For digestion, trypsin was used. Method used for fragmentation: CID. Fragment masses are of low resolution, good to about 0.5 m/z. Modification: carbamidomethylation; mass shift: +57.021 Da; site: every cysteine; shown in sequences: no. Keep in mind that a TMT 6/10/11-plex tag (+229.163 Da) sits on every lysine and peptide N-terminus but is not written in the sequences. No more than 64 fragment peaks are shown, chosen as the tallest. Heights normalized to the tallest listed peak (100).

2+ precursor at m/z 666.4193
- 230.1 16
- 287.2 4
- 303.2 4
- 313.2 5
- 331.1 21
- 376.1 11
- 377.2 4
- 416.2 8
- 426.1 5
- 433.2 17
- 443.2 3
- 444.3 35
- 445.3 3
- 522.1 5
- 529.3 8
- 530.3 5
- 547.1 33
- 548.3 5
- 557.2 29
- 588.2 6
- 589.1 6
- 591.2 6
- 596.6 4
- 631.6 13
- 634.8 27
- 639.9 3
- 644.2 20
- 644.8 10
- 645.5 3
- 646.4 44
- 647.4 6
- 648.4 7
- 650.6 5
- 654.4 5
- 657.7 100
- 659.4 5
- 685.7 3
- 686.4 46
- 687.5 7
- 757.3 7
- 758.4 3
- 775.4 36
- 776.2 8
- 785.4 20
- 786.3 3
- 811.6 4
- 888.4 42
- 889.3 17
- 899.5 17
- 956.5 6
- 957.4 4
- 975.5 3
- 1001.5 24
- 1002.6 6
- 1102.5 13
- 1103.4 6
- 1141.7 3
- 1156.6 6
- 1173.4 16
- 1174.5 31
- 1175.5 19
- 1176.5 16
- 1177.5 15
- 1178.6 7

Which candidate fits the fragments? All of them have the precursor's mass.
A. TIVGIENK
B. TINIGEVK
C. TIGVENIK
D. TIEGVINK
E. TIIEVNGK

Candidate E.

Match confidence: 0.99
Fragment ions: 376.1 -> y1; 433.2 -> y2; 547.1 -> y3; 646.4 -> y4; 775.4 -> y5; 888.4 -> y6; 1001.5 -> y7; 331.1 -> b1; 444.3 -> b2; 557.2 -> b3; 686.4 -> b4; 785.4 -> b5; 899.5 -> b6; 956.5 -> b7; 426.1 -> b2-H2O; 303.2 -> a1; 657.7 -> prec-H2O++; 377.2 -> y1 isotope; 445.3 -> b2 isotope; 548.3 -> y3 isotope; 647.4 -> y4 isotope; 687.5 -> b4 isotope; 776.2 -> y5 isotope; 786.3 -> b5 isotope; 889.3 -> y6 isotope; 957.4 -> b7 isotope; 1002.6 -> y7 isotope